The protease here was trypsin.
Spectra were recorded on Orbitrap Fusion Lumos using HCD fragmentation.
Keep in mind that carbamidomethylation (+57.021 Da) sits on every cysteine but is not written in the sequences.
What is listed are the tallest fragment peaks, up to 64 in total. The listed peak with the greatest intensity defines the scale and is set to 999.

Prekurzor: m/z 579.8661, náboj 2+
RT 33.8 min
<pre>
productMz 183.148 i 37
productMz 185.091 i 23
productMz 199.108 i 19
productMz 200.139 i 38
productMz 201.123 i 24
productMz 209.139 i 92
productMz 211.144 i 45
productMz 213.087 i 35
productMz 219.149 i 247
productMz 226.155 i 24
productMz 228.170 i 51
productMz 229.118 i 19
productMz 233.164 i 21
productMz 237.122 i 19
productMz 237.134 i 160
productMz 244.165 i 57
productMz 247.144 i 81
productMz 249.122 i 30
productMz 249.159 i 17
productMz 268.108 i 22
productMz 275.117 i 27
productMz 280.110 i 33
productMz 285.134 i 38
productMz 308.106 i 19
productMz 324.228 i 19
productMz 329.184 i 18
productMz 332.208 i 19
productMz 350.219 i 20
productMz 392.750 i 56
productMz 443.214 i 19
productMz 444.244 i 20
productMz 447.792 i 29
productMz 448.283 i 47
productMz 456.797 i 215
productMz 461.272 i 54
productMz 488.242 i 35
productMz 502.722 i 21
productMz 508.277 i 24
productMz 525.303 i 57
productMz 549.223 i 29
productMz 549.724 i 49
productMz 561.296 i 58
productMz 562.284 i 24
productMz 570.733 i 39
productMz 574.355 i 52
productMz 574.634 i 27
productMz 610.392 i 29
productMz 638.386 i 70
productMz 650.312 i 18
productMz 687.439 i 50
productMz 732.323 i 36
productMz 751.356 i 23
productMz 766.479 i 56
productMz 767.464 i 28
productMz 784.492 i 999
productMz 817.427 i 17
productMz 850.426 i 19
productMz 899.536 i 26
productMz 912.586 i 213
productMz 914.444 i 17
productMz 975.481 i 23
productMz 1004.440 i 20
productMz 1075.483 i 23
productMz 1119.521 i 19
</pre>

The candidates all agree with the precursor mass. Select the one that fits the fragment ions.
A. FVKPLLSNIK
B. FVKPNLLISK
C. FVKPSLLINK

A (FVKPLLSNIK). Matched b and y fragment ions: 9 for A, 7 for B and 6 for C.

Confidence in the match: high, 99%
Peak identities: internal PL-CO (183.148) | internal LS (201.123) | internal PL (211.144) | a2 (219.149) | internal KP (226.155) | internal VK (228.170) | b2 (247.144) | internal PLL (324.228) | y7^2+ (392.750) | y4-NH3 (444.244) | y8-H2O^2+ (447.792) | y8-NH3^2+ (448.283) | y8^2+ (456.797) | y4 (461.272) | internal PLLSN (525.303) | y5 (574.355) | internal PLLSNI (638.386) | y6 (687.439) | y7-H2O (766.479) | y7-NH3 (767.464) | y7 (784.492) | b8 (899.536) | y8 (912.586)